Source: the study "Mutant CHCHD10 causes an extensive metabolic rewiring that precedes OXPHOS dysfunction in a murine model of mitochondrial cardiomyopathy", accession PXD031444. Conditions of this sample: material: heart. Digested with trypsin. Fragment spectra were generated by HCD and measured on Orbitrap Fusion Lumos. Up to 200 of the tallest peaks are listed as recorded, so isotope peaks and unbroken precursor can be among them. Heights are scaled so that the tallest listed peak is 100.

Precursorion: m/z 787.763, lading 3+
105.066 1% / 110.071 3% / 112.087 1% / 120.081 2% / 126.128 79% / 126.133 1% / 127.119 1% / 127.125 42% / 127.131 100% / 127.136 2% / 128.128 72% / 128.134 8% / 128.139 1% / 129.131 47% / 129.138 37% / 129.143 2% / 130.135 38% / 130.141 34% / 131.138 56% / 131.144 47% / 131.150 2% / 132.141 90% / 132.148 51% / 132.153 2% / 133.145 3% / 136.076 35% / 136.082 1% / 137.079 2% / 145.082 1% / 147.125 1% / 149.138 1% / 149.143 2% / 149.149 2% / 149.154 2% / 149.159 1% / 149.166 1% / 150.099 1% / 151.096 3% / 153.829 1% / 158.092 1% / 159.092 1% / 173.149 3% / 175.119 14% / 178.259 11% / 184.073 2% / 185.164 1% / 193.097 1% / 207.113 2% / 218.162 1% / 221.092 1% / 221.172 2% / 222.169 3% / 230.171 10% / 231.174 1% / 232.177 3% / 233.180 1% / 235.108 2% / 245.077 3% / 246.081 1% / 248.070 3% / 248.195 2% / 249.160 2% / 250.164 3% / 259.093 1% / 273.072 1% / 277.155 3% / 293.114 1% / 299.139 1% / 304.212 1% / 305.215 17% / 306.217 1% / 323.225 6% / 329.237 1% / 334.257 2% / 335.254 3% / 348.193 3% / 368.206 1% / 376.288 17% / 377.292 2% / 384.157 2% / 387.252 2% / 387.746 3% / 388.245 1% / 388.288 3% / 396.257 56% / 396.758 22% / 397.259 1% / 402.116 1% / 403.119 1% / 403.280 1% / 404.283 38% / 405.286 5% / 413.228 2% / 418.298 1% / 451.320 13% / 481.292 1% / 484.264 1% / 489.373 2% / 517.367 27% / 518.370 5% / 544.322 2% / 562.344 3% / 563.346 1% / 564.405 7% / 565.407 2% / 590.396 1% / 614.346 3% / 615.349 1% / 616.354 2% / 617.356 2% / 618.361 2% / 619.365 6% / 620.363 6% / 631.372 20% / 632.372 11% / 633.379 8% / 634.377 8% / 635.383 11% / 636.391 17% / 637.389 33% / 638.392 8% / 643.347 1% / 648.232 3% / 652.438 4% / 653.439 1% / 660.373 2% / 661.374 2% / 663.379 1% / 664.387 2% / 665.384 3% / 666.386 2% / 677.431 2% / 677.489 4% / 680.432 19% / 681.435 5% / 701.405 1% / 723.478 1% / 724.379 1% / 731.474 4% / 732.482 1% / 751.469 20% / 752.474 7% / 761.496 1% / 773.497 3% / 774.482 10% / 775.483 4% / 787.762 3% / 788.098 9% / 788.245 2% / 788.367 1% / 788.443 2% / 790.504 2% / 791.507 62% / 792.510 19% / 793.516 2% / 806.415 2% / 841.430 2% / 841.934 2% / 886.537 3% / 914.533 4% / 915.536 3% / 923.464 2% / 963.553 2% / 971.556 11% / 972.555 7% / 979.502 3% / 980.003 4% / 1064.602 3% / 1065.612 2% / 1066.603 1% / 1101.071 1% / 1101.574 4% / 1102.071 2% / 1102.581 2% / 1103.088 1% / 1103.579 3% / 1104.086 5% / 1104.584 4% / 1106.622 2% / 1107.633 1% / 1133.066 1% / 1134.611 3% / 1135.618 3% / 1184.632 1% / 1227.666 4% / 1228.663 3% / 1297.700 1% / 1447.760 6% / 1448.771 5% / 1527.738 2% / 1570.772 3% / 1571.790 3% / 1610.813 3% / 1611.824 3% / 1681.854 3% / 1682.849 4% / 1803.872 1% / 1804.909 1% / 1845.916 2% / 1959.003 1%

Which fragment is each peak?
mz,ion
175.119,y1
304.212,y2^2+
791.507,y4
396.257,y4^2+
963.553,y6
1064.602,y7
1227.666,y8
1447.760,y10
724.379,y10^2+
1610.813,y11
1681.854,y12
841.430,y12^2+
979.502,y14^2+
404.283,b1
517.367,b2
680.432,b3
751.469,b4
914.533,b5
971.556,b6
1134.611,b7
1570.772,b11
158.092,y1-17
590.396,y2-17
677.431,y3-17
773.497,y4-18
774.482,y4-17
387.252,y4-18^2+
387.746,y4-17^2+
376.288,a1
489.373,a2
652.438,a3
723.478,a4
886.537,a5
1106.622,a7
787.762,precursor^3+
193.097,int. YG-28
207.113,int. YA-28
221.092,int. YG
235.108,int. YA
249.160,int. LY-28
277.155,int. LY
348.193,int. LYA
384.157,int. YGY
112.087,imm. R-17
136.076,imm. Y
305.215,tag ion
126.128,tag reporter
126.133,tag reporter
127.119,tag reporter
127.125,tag reporter
127.131,tag reporter
127.136,tag reporter
128.128,tag reporter
128.134,tag reporter
128.139,tag reporter
129.131,tag reporter
129.138,tag reporter
129.143,tag reporter
130.135,tag reporter
130.141,tag reporter
131.138,tag reporter
131.144,tag reporter
131.150,tag reporter
132.141,tag reporter
132.148,tag reporter
132.153,tag reporter
133.145,tag reporter
137.079,imm. Y isotope
306.217,tag ion isotope
377.292,a1 isotope
388.245,y4-17^2+ isotope
396.758,y4^2+ isotope
397.259,y4^2+ 2nd isotope
405.286,b1 isotope
518.370,b2 isotope
653.439,a3 isotope
681.435,b3 isotope
752.474,b4 isotope
775.483,y4-17 isotope
792.510,y4 isotope
793.516,y4 2nd isotope
841.934,y12^2+ isotope
915.536,b5 isotope
972.555,b6 isotope
980.003,y14^2+ isotope
1065.612,y7 isotope
1107.633,a7 isotope
1135.618,b7 isotope
1228.663,y8 isotope
1448.771,y10 isotope
1611.824,y11 isotope
1682.849,y12 isotope

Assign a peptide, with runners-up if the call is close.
{"(+304.21)-VLYAYGYYTGDPSK(+304.21)R": 0.99}

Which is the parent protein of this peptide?
Glutathione S-transferase 3, mitochondrial (Mgst3, Q9CPU4), residues 98 to 112.

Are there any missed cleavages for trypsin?
The missed-cleavage count is 1, with no cut after K14.

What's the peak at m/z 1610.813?
The peak at m/z 1610.813 is the ion y11, which here means the last 11 residues (YGYYTGDPSKR), charge 1+.

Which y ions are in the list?
y1, y2, y4, y6, y7, y8, y10, y11, y12 and y14.